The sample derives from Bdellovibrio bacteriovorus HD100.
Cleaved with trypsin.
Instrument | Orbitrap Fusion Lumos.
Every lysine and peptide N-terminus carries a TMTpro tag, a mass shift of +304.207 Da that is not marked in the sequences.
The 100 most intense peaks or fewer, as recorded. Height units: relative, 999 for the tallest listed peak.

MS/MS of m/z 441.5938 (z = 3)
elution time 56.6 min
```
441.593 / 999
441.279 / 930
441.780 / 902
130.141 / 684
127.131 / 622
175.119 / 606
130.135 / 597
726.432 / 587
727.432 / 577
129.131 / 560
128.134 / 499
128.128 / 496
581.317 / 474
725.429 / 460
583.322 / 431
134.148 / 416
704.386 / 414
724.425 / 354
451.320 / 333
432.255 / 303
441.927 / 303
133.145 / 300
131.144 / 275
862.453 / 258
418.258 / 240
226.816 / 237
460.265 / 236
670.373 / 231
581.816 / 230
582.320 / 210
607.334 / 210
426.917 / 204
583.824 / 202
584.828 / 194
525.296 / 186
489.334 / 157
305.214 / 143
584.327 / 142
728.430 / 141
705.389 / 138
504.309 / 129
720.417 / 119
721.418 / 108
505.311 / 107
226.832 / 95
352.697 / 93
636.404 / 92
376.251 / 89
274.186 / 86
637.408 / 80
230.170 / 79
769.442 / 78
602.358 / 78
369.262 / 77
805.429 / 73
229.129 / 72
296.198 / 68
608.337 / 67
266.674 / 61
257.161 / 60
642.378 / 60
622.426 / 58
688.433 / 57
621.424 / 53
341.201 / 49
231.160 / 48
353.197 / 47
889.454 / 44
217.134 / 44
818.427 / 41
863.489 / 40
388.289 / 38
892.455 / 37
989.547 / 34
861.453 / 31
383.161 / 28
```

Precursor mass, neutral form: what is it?
Applying (m/z − 1.00728) × 3 yields 1321.760 Da.

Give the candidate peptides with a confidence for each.
  RGTPFWVR (confidence 99%)

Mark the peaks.
127.131 = reporter, 128.128 = reporter, 128.134 = reporter, 129.131 = reporter, 130.135 = reporter, 130.141 = reporter, 131.144 = reporter, 133.145 = reporter, 134.148 = reporter, 175.119 = y(1), 231.160 = b(1)²⁺, 257.161 = y(2)-NH3, 274.186 = y(2), 305.214 = whole tag, 352.697 = y(5)²⁺, 353.197 = y(5)²⁺ isotope, 432.255 = b(5)²⁺, 441.593 = precursor³⁺, 441.927 = precursor³⁺ isotope, 460.265 = y(3), 525.296 = b(6)²⁺, 602.358 = b(3)-NH3, 607.334 = y(4), 608.337 = y(4) isotope, 704.386 = y(5), 705.389 = y(5) isotope, 805.429 = y(6), 862.453 = y(7)

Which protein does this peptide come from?
L-glutamate gamma-semialdehyde dehydrogenase (putA, Q6MNK1), residues 291 to 298.

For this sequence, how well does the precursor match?
The error is +1.2 ppm relative to the theoretical m/z of 441.5933.